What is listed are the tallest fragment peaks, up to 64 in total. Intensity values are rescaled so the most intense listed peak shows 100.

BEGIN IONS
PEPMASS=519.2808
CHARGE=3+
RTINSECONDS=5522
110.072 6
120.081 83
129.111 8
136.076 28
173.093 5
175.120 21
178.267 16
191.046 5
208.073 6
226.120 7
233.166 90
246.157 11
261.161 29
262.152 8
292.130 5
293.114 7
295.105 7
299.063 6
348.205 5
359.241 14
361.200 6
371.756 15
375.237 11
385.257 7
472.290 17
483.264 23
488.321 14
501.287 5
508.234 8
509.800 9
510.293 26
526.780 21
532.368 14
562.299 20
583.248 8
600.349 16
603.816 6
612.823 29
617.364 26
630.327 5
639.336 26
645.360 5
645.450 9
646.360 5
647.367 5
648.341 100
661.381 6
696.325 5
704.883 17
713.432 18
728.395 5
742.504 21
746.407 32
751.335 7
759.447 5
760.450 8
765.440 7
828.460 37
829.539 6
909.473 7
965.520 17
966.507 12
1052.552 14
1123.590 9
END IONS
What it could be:
1. FLATASHDLQSPLR, confident, 99%
Chemical formula: C69H110N20O21
Calculated mass: 1554.8154 Da
Mass error: +3.3 ppm
Share of listed intensity explained: 59%
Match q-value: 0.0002
Species: Rhizobium etli
Residues the ladder does not order: P12-L13
Labelled peaks: imm. H at 110.072, imm. F at 120.081, int(AT) at 173.093, y1+ at 175.120, a2+ at 233.166, b2+ at 261.161, y3+ at 385.257, y4+ at 472.290, y8++ at 483.264, y9++ at 526.780, y10++ at 562.299, y5+ at 600.349, y11-H2O++ at 603.816, y11++ at 612.823, y12-H2O++ at 639.336, y12++ at 648.341, y13++ at 704.883, y6+ at 713.432, y7+ at 828.460, y8+ at 965.520, y9+ at 1052.552, y10+ at 1123.590

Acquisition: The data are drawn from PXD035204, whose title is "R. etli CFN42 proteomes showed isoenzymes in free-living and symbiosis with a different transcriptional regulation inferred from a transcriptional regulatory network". Source species: Rhizobium etli CFN 42. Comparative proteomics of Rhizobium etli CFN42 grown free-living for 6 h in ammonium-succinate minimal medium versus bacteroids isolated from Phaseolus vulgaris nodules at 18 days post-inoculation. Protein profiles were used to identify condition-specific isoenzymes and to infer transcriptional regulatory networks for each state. Cleavage enzyme: trypsin. Data were collected with HCD fragmentation on LTQ.